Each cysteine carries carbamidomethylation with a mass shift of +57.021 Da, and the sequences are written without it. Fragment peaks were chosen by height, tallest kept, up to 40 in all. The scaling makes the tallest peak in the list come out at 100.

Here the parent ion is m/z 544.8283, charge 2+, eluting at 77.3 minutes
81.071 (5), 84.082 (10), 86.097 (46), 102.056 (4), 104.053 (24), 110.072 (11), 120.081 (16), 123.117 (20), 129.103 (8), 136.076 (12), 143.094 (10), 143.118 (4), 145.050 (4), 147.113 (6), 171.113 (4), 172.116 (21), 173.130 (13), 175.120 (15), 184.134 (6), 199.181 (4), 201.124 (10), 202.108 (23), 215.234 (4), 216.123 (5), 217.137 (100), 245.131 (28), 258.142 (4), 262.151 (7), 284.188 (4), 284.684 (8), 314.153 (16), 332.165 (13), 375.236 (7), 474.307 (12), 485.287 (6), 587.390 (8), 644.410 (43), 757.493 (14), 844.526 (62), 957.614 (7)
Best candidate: MLSLGLVLSR
Posterior probability: 99%
Alternatives: none close
Mods: none | Calculated monoisotopic mass: 1087.6424 Da | Precursor error: -0.3 ppm | Matched intensity: 69% | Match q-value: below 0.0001 | Protein match: NADH:ubiquinone oxidoreductase complex I (Esi_0013_0187, D8LEE1) | Precursor neutral mass: 1087.642 Da
Peak identities: 86.097 is Imm-L/I, 104.053 is Imm-M, 143.118 is internal LG-CO, 171.113 is internal LG, 173.130 is internal LS-CO, 175.120 is y1, 201.124 is internal LS, 217.137 is a2, 245.131 is b2, 262.151 is y2, 314.153 is b3-H2O, 332.165 is b3, 375.236 is y3, 474.307 is y4, 587.390 is y5, 644.410 is y6, 757.493 is y7, 844.526 is y8, 957.614 is y9

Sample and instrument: The sample analysed here came from Ectocarpus siliculosus. The sample: strain: Ec32; material: histones from isolated nuclei; extract: acid-extracted histones, SDS-PAGE gel band, protease digest. Peptides were generated by digestion with trypsin. Spectra from Q Exactive HF-X, fragmentation method HCD.